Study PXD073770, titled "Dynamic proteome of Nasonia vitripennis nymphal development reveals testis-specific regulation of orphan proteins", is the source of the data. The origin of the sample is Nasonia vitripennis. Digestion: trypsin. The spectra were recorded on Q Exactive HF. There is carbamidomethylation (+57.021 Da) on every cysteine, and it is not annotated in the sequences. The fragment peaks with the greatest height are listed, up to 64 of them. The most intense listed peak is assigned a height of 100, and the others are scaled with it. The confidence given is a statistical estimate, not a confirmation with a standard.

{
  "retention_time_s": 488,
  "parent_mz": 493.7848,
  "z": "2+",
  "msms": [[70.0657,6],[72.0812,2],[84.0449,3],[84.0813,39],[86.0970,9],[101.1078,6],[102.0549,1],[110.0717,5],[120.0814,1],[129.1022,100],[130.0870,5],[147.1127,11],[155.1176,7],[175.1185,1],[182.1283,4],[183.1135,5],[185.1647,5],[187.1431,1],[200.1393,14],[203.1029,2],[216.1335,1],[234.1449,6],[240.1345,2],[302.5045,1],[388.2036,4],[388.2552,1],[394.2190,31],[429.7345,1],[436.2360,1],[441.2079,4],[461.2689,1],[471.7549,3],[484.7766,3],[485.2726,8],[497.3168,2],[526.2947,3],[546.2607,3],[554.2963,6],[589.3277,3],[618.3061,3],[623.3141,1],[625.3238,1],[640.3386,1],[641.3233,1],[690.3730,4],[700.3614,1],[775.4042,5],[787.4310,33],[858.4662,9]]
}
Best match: KAPTQNISK
Conf.: 0.99
Molecular formula: C42H75N13O14
Bonds covered: 8 of 8
Organism: Nasonia vitripennis
Labelled peaks: y1 (147.11) | y2 (234.14) | y4 (461.27) | y5 (589.33) | y6 (690.37) | y7 (787.43) | y7 2+ (394.22) | y8 (858.47) | y8 2+ (429.73) | b2 (200.14) | b5 (526.29) | b6 (640.34) | y1-H2O (129.10) | y1-NH3 (130.09) | y2-H2O (216.13) | b2-H2O (182.13) | b2-NH3 (183.11) | b6-NH3 (623.31) | a1 (101.11) | precursor-H2O 2+ (484.78) | precursor-NH3 2+ (485.27) | int PTQN (441.21) | int PTQNIS (641.32) | imm. P (70.07) | imm. Q-NH3 (84.04) | imm. K-NH3 (84.08) | imm. L/I (86.10)